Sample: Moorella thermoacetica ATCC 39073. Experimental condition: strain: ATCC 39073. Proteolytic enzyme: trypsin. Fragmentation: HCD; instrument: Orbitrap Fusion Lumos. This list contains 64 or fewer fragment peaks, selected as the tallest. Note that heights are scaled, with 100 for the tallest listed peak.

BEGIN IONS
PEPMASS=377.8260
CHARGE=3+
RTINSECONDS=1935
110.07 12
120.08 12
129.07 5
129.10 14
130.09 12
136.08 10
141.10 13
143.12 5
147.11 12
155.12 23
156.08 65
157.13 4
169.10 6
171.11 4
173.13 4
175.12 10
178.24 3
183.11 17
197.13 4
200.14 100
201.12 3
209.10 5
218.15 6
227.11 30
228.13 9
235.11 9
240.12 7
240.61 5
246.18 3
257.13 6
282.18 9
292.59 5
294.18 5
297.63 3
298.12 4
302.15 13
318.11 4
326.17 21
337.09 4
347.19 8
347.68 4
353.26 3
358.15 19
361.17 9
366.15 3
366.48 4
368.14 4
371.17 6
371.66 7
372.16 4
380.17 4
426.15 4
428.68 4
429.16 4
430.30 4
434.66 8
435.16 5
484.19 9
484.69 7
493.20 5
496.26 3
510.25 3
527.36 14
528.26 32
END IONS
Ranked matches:
- EQDFDGAIAK with a calcium ion in place of two protons (+37.947 Da) (unlocalised): less likely, 30%
Observed mass: 1130.456 Da
Fragment assignments:
y1	147.11
y2	218.15
y7(2+)	380.17
y1-H2O	129.10
y1-NH3	130.09
y2-H2O	200.14
y2-NH3	201.12
y6-H2O(2+)	297.63
y6-NH3(2+)	298.12
y7-H2O(2+)	371.17
y7-NH3(2+)	371.66
y8-H2O(2+)	428.68
y8-NH3(2+)	429.16
y9-NH3(2+)	493.20
parent-NH3(3+)	372.16
imm. F	120.08